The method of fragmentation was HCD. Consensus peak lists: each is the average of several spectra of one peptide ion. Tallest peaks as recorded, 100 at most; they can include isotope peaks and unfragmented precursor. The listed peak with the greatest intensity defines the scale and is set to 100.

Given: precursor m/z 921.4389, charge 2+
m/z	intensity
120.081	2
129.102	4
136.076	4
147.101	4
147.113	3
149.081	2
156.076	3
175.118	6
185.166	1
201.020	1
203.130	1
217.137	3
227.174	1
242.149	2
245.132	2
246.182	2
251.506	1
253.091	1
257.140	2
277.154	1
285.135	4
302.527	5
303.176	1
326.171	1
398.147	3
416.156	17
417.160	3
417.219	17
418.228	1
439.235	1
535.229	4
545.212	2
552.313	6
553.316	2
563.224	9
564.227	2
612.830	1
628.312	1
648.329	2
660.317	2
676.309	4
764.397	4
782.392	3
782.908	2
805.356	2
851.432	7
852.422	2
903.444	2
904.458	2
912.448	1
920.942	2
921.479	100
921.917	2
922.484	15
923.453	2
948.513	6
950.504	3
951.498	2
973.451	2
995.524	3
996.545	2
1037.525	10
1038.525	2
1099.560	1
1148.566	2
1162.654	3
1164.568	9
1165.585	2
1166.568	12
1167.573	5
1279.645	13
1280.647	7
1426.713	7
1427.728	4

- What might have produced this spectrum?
  YDHFIESVSPDIYTR (near certain, 99%)

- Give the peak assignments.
  175.12 y1 +R, 439.24 y3 +YT, 552.31 y4 +I, 764.40 y6 +PD, 851.43 y7 +S, 950.50 y8 +V, 1037.53 y9 +S, 1166.57 y10 +E, 1279.65 y11 +I, 1426.71 y12 +F, 782.39 y13++ +H, 416.16 b3 +YDH, 563.22 b4 +F, 676.31 b5 +I, 805.36 b6 +E, 417.22 y7-H2O++, 1148.57 y10-H2O, 398.15 b3-H2O, 545.21 b4-H2O, 973.45 b8-H2O, 535.23 a4, 912.45 parent-H2O++, 253.09 int(DH), 257.14 int(HF-CO), 277.15 int(IY), 285.14 int(HF), 326.17 int(PDI), 120.08 immonium F, 136.08 immonium Y, 417.16 b3 13C, 553.32 y4 13C, 564.23 b4 13C, 852.42 y7 13C, 951.50 y8 13C, 1038.53 y9 13C, 1167.57 y10 13C, 1280.65 y11 13C, 1427.73 y12 13C

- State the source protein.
  L-serine dehydratase 1 (sdaA, P16095), residues 300 to 314.

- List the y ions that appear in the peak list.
  y1, y3, y4, y6, y7, y8, y9, y10, y11, y12 and y13.

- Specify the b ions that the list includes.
  b3, b4, b5 and b6.